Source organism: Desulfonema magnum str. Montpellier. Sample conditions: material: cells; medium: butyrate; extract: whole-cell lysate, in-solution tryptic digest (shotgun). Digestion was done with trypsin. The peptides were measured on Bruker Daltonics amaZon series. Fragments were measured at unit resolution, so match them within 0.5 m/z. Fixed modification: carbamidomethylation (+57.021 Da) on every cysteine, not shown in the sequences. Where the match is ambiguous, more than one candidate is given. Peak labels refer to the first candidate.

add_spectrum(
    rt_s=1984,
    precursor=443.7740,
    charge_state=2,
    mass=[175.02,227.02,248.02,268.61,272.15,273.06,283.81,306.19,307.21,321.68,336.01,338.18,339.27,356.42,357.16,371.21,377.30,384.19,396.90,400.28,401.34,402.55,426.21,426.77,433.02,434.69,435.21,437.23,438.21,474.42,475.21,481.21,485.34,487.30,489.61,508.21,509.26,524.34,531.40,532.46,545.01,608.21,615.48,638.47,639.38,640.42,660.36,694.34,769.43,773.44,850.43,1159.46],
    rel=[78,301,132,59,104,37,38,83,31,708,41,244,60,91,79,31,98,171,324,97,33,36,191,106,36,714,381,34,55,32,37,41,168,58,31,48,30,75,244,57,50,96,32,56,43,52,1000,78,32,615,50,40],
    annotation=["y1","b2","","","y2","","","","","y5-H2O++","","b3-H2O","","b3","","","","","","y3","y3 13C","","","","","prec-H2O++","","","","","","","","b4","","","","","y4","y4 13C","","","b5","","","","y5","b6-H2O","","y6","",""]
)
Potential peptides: {"ILEMKPR": "confident, 99%"}
Bonds covered: 6 of 6 | Organism: Desulfonema magnum | Order not fixed by the main ion series: none